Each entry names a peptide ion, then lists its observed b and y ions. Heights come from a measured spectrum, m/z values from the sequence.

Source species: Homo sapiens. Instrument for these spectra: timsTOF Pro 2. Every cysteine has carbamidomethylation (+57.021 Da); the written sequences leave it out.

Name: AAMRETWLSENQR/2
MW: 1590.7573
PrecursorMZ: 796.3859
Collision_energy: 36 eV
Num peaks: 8
430.223 92 b4
559.266 53 b5
633.295 82 y5
746.379 51 y6
846.393 67 b7
959.477 53 b8
1033.506 86 y8
1046.509 100 b9

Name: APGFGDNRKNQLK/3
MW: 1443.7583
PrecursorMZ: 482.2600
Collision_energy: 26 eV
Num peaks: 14
408.193 44 b8++
450.772 31 y7++
502.298 15 y4
508.286 19 y8++
536.797 19 y9++
545.235 15 b6
593.292 14 b11++
610.331 35 y10++
630.393 20 y5
638.841 100 y11++
659.278 23 b7
687.368 34 y12++
1072.586 14 y9
1219.654 20 y10

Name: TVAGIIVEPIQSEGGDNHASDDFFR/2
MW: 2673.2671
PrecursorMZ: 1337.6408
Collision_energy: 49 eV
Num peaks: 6
442.266 97 b5
469.256 43 y3
555.350 98 b6
584.283 90 y4
699.310 100 y5
783.461 40 b8

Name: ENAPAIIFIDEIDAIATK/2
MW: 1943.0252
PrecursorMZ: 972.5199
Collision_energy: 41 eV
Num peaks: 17
315.130 69 b3
319.198 52 y3
412.183 32 b4
432.282 43 y4
483.220 20 b5
596.304 56 b6
618.346 51 y6
709.388 100 b7
731.430 51 y7
856.456 33 b8
860.472 70 y8
969.540 41 b9
975.499 75 y9
1088.583 34 y10
1235.652 42 y11
1326.694 10 b12
1348.736 25 y12

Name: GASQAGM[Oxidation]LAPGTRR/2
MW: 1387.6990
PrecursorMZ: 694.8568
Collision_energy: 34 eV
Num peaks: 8
415.194 80 b5
586.342 90 y5
619.250 66 b7
657.379 87 y6
803.372 100 b9
974.520 92 y9
1045.557 92 y10
1214.595 44 b13

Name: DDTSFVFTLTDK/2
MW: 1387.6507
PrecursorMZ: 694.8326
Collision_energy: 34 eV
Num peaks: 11
332.109 62 b3
419.141 68 b4
577.319 92 y5
665.278 29 b6
724.388 42 y6
812.346 29 b7
823.456 71 y7
913.394 13 b8
970.524 100 y8
1057.556 77 y9
1158.604 76 y10

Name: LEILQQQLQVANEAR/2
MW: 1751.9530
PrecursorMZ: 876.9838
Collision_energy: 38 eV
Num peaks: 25
243.134 30 b2
246.156 60 y2
356.218 38 b3
375.199 38 y3
469.302 79 b4
489.242 47 y4
560.279 100 y5
597.361 56 b5
659.347 81 y6
725.419 70 b6
787.406 32 y7
853.478 46 b7
900.490 35 y8
966.562 31 b8
1028.548 42 y9
1094.620 44 b9
1156.607 73 y10
1193.689 51 b10
1264.726 13 b11
1284.666 19 y11
1378.769 19 b12
1397.750 24 y12
1507.812 11 b13
1510.834 19 y13
1578.849 14 b14

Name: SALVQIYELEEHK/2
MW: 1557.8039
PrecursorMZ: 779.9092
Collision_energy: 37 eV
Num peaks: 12
272.160 32 b3
371.229 100 b4
499.287 93 b5
542.257 93 y4
612.372 11 b6
655.341 56 y5
784.384 34 y6
947.447 57 y7
1060.531 45 y8
1188.589 67 y9
1287.658 69 y10
1400.742 14 y11

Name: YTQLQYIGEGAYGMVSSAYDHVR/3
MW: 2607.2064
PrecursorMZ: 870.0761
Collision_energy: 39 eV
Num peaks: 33
265.118 55 b2
393.177 56 b3
411.246 20 y3
467.723 19 y8++
506.261 60 b4
517.257 33 y9++
526.273 51 y4
582.777 64 y10++
611.288 41 y11++
634.320 74 b5
689.337 100 y5
692.819 52 y12++
728.338 62 y13++
756.849 48 y14++
760.374 52 y6
797.383 48 b6
821.370 66 y15++
847.406 65 y7
849.881 58 y16++
906.423 72 y17++
910.467 55 b7
934.438 91 y8
987.954 78 y18++
1033.506 61 y9
1051.984 78 y19++
1108.526 64 y20++
1164.547 17 y10
1172.555 27 y21++
1221.568 16 y11
1224.589 27 b11
1384.631 20 y12
1444.674 17 b13
1575.715 21 b14